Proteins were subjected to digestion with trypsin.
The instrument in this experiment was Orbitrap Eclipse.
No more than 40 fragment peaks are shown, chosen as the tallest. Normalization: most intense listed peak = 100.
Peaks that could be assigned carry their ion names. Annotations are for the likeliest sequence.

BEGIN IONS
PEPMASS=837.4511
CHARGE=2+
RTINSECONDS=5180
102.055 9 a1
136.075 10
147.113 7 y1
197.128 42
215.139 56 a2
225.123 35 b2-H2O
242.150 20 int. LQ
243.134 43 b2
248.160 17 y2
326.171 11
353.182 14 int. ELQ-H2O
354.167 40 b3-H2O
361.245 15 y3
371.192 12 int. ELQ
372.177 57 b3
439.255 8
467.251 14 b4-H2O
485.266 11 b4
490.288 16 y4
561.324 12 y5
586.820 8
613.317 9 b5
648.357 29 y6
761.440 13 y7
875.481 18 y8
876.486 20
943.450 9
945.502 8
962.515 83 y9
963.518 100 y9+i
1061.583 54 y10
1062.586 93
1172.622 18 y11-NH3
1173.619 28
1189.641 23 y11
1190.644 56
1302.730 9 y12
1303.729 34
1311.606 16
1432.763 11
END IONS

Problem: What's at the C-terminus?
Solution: K, that is, lysine.

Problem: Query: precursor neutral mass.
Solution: 1672.888 Da. Working: subtract the proton mass 1.00728 from the m/z, then multiply by 2.

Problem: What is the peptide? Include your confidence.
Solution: ELELQVSNLSAELTK (near certain)

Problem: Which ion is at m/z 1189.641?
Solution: m/z 1189.641, ion y11, the last 11 residues (QVSNLSAELTK), charge 1+.

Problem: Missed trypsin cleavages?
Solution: Zero missed sites.

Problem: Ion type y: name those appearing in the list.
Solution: y1, y2, y3, y4, y5, y6, y7, y8, y9, y10, y11 and y12.

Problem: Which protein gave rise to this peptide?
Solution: MAR-binding filament-like protein 1-1 (KIW84_074473, A0A9D4ZZZ5, Pisum sativum), residues 569 to 583.